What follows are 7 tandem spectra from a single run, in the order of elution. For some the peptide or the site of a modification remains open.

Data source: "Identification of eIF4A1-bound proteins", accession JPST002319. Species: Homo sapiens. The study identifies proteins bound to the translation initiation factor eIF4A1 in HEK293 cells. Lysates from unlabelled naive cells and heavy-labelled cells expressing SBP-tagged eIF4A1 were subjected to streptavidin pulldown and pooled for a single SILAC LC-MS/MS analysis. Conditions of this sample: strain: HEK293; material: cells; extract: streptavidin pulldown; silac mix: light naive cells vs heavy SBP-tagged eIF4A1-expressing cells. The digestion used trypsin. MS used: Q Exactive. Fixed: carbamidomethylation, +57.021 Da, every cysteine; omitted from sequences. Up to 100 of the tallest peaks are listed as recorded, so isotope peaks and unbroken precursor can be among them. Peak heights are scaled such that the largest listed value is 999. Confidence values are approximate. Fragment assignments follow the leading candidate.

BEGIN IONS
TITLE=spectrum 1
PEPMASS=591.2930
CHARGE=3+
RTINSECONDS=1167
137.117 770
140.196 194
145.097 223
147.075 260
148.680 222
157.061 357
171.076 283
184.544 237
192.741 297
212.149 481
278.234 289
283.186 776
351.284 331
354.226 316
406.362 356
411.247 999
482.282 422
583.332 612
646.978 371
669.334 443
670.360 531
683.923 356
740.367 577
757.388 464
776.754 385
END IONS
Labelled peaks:
- 212.149: y2 +GK(+8.01)
- 283.186: y3 +A
- 354.226: y4 +A
- 411.247: y5 +G
- 482.282: y6 +A
- 583.332: y7 +T
- 670.360: y8 +S
- 757.388: y9 +S
- 669.334: b7
- 740.367: b8 +A
- 137.117: y1-H2O
Best hit: K(+8.01)EGTGSTATSSSSTAGAAGK(+8.01)
Confidence: very high
Error: +0.3 ppm | Bonds covered: 10 of 19 | Measured neutral mass: 1770.857 Da

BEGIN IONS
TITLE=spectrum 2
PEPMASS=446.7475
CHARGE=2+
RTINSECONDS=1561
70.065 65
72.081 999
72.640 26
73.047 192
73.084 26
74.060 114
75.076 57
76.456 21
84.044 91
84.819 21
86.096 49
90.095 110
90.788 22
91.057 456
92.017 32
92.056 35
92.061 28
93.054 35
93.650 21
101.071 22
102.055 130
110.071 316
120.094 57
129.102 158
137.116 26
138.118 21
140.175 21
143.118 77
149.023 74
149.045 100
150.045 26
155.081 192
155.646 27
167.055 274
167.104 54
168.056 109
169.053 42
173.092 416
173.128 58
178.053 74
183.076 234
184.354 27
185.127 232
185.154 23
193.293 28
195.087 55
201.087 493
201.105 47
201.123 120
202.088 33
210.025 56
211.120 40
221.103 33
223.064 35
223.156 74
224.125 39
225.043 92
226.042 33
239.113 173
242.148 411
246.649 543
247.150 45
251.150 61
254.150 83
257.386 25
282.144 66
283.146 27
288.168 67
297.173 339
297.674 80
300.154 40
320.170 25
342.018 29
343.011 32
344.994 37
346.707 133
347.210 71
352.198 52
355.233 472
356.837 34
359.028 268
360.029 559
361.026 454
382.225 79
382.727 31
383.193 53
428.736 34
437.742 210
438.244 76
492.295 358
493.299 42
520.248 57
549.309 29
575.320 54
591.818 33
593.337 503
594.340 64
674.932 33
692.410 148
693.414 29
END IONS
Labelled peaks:
- 185.127: y1 +R(+10.01)
- 242.148: y2 +G
- 355.233: y3 +I
- 492.295: y4 +H
- 246.649: y4^2
- 593.337: y5 +T
- 297.173: y5^2
- 692.410: y6 +V
- 346.707: y6^2
- 382.225: y7^2 +A
- 201.087: b2 +EA
- 300.154: b3 +V
- 288.168: y5-H2O^2
- 183.076: b2-H2O
- 282.144: b3-H2O
- 383.193: b4-H2O
- 520.248: b5-H2O
- 102.055: a1
- 173.092: a2
- 437.742: precursor-H2O^2
- 173.128: int VT-CO
- 201.123: int VT
- 211.120: int TH-CO
- 221.103: int TH-H2O
- 223.156: int HI-CO
- 239.113: int TH
- 251.150: int HI
- 352.198: int THI
- 72.081: imm. V
- 74.060: imm. T
- 84.044: imm. E-H2O
- 86.096: imm. L/I
- 110.071: imm. H
- 73.084: imm. V iso1
- 202.088: b2 iso1
- 247.150: y4^2 iso1
- 283.146: b3-H2O iso1
- 297.674: y5^2 iso1
- 347.210: y6^2 iso1
- 382.727: y7^2 iso1
- 438.244: precursor-H2O^2 iso1
- 493.299: y4 iso1
- 594.340: y5 iso1
- 693.414: y6 iso1
Best hit: EAVTHIGR(+10.01)
Confidence: very high
Error: +0.3 ppm | Bonds covered: 7 of 7 | Measured neutral mass: 891.480 Da

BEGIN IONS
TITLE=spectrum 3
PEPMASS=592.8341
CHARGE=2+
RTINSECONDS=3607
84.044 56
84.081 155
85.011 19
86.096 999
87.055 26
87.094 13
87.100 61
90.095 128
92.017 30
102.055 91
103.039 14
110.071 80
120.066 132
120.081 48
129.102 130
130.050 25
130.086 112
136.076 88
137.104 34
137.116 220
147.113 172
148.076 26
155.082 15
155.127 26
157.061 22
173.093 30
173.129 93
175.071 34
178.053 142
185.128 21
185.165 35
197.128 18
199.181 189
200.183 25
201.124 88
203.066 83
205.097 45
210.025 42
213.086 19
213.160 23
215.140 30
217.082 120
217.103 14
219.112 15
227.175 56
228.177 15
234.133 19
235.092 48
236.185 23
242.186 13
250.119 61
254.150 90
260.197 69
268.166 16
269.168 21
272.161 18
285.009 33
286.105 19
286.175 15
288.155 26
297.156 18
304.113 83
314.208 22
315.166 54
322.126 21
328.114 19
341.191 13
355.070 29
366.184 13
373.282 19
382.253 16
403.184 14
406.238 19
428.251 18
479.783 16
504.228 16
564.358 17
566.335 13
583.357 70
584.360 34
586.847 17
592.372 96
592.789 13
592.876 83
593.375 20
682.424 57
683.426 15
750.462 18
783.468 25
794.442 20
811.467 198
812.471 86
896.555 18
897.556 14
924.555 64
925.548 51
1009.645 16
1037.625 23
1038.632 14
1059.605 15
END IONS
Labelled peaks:
- 120.066: y1 +T
- 235.092: y2 +D
- 322.126: y3 +S
- 236.185: b2 +VK(+8.01)
- 750.462: b7
- 102.055: y1-H2O
- 217.082: y2-H2O
- 304.113: y3-H2O
- 504.228: y5-H2O
- 288.155: int SLS
- 297.156: int NSL-H2O
- 314.208: int SLL
- 315.166: int NSL
- 403.184: int SLSD
- 428.251: int NSLL
- 86.096: imm. L/I
- 87.055: imm. N
- 87.100: imm. L/I iso1
Best hit: VK(+8.01)NSLLSLSDT
Confidence: moderate
Measured neutral mass: 1183.654 Da

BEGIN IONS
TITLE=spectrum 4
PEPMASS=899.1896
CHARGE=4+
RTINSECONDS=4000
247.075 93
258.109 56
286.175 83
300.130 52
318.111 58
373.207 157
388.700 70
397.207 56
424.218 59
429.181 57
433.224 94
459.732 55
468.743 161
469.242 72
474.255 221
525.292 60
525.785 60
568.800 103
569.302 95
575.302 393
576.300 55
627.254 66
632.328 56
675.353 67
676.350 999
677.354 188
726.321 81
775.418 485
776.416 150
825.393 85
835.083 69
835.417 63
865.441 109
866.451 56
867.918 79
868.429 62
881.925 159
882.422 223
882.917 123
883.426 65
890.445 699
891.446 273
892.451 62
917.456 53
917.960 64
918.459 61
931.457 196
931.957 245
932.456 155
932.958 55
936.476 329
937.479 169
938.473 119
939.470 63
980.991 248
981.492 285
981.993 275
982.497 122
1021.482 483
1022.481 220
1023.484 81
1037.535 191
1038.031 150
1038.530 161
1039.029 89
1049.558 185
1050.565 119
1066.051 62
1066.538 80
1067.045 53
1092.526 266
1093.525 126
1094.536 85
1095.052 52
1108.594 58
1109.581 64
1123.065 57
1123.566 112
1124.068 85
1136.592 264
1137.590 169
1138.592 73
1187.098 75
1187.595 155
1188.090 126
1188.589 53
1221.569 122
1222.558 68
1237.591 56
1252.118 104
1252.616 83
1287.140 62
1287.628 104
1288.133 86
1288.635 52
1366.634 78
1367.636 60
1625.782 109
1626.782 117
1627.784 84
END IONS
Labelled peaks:
- 286.175: y2 +TR(+10.01)
- 373.207: y3 +S
- 474.255: y4 +T
- 575.302: y5 +T
- 676.350: y6 +T
- 775.418: y7 +V
- 890.445: y8 +D
- 1021.482: y9 +M
- 1092.526: y10 +A
- 1221.569: y11 +E
- 397.207: b3 +TER(+10.01)
- 865.441: b8
- 433.224: b8^2
- 936.476: b9 +A
- 468.743: b9^2
- 1049.558: b10 +L
- 525.292: b10^2
- 1136.592: b11 +S
- 568.800: b11^2
- 1625.782: b15
- 881.925: b16^2 +H
- 931.457: b17^2 +V
- 980.991: b18^2 +V
- 1037.535: b19^2 +L
- 1066.051: b20^2 +G
- 1123.065: b22^2 +GG
- 1187.098: b23^2 +Q
- 1287.140: b25^2 +EA
- 388.700: b7-H2O^2
- 424.218: b8-H2O^2
- 459.732: b9-H2O^2
- 1108.594: a11
- 247.075: int MD
- 258.109: int QE
- 300.130: int GGGQ
- 318.111: int AMD
- 469.242: int PVNSA
- 627.254: int PNYDH
- 726.321: int PNYDHV
- 569.302: b11^2 iso1
- 576.300: y5 iso1
- 677.354: y6 iso1
- 776.416: y7 iso1
- 866.451: b8 iso1
- 882.422: b16^2 iso1
- 882.917: b16^2 iso2
- 883.426: b16^2 iso3
- 891.446: y8 iso1
- 892.451: y8 iso2
- 931.957: b17^2 iso1
- 932.456: b17^2 iso2
- 932.958: b17^2 iso3
- 937.479: b9 iso1
- 981.492: b18^2 iso1
- 981.993: b18^2 iso2
- 982.497: b18^2 iso3
- 1022.481: y9 iso1
- 1023.484: y9 iso2
- 1038.031: b19^2 iso1
- 1038.530: b19^2 iso2
- 1039.029: b19^2 iso3
- 1050.565: b10 iso1
- 1093.525: y10 iso1
- 1094.536: y10 iso2
- 1123.566: b22^2 iso1
- 1124.068: b22^2 iso2
- 1137.590: b11 iso1
- 1138.592: b11 iso2
- 1187.595: b23^2 iso1
- 1188.090: b23^2 iso2
- 1188.589: b23^2 iso3
- 1626.782: b15 iso1
- 1627.784: b15 iso2
Best hit: TER(+10.01)PVNSAALSPNYDHVVLGGGQEAMDVTTTSTR(+10.01)
Confidence: very high
Error: -1.1 ppm | Bonds covered: 22 of 33 | Measured neutral mass: 3592.729 Da

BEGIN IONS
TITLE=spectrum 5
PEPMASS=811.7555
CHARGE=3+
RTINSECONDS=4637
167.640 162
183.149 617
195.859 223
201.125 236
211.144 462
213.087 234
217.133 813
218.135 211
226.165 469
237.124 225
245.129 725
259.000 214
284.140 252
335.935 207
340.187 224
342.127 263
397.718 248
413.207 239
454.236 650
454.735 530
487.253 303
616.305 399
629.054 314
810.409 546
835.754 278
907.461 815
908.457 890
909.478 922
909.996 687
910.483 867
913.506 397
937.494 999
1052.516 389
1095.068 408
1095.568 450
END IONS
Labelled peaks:
- 226.165: y2 +AK(+8.01)
- 907.461: y9
- 454.236: y9^2
- 909.478: y17^2
- 1095.068: y20^2 +LEE
- 245.129: b2 +FP
- 487.253: b4 +LE
- 616.305: b5 +E
- 217.133: a2
- 183.149: int PL-CO
- 211.144: int PL
- 284.140: int PW
- 340.187: int PLE
- 218.135: a2 iso1
- 454.735: y9^2 iso1
- 908.457: y9 iso1
- 1095.568: y20^2 iso1
Best hit: FPLEEPGPR(+10.01)PLPWPPGSDEVAK(+8.01)
Confidence: low
Measured neutral mass: 2432.245 Da

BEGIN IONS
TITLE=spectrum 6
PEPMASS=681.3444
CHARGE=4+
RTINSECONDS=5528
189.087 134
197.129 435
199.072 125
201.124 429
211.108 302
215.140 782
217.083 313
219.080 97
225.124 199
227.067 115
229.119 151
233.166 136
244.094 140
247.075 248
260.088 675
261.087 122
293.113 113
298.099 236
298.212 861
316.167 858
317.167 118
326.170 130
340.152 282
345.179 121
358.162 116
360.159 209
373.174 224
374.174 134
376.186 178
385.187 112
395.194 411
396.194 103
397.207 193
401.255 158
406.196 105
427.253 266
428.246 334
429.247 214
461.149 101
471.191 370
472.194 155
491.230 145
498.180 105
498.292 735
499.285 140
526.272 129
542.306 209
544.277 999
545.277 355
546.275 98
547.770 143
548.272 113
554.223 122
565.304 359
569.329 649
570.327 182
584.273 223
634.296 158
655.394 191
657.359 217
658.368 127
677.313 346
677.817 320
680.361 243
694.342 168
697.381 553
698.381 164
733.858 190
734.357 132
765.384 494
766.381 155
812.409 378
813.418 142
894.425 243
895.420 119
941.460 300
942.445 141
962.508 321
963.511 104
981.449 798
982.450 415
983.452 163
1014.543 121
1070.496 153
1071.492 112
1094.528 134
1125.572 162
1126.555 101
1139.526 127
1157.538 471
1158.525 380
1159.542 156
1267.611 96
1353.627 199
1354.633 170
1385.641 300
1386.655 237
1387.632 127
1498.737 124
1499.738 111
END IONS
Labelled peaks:
- 428.246: y3 +CLK(+8.01)
- 565.304: y4 +H
- 694.342: y5 +E
- 765.384: y6 +A
- 894.425: y7 +E
- 981.449: y8 +S
- 491.230: y8^2
- 1094.528: y9 +I
- 547.770: y9^2
- 1353.627: y12 +SGD
- 677.313: y12^2
- 733.858: y13^2 +L
- 358.162: b3 +EID
- 225.124: b2-H2O
- 340.152: b3-H2O
- 471.191: b4-H2O
- 584.273: b5-H2O
- 962.508: b8-H2O
- 1125.572: b9-H2O
- 1126.555: b9-NH3
- 215.140: a2
- 260.088: int SGD
- 360.159: int IDM
- 373.174: int LSGD
- 406.196: int EYL
- 498.180: int AEHC
- 542.306: int LK(+8.01)EY
- 472.194: b4-H2O iso1
- 548.272: y9^2 iso1
- 677.817: y12^2 iso1
- 734.357: y13^2 iso1
- 766.381: y6 iso1
- 963.511: b8-H2O iso1
- 982.450: y8 iso1
- 983.452: y8 iso2
- 1354.633: y12 iso1
Best hit: EIDMLLK(+8.01)EYLLSGDISEAEHCLK(+8.01)
Confidence: very high
Error: -3.3 ppm | Bonds covered: 10 of 22 | Measured neutral mass: 2721.348 Da

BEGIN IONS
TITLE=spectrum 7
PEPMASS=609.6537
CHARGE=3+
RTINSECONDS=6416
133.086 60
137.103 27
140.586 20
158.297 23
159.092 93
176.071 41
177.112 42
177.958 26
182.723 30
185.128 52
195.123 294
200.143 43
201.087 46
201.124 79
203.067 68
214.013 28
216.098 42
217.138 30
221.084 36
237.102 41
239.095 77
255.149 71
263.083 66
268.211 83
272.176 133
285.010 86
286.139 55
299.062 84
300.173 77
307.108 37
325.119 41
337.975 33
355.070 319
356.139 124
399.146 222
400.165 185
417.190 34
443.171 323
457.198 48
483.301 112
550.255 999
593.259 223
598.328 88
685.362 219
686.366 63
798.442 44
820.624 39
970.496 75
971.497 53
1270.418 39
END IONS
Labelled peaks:
- 268.211: y2 +LK(+8.01)
- 483.301: y4 +SQ
- 598.328: y5 +D
- 685.362: y6 +S
- 798.442: y7 +L
- 970.496: y9 +GD
- 300.173: b2 +WL
- 272.176: a2
- 159.092: imm. W
- 686.366: y6 iso1
- 971.497: y9 iso1
Best hit: WLLAEMLGDLSDSQLK(+8.01)
Confidence: high
Error: +0.9 ppm | Bonds covered: 7 of 15 | Measured neutral mass: 1825.939 Da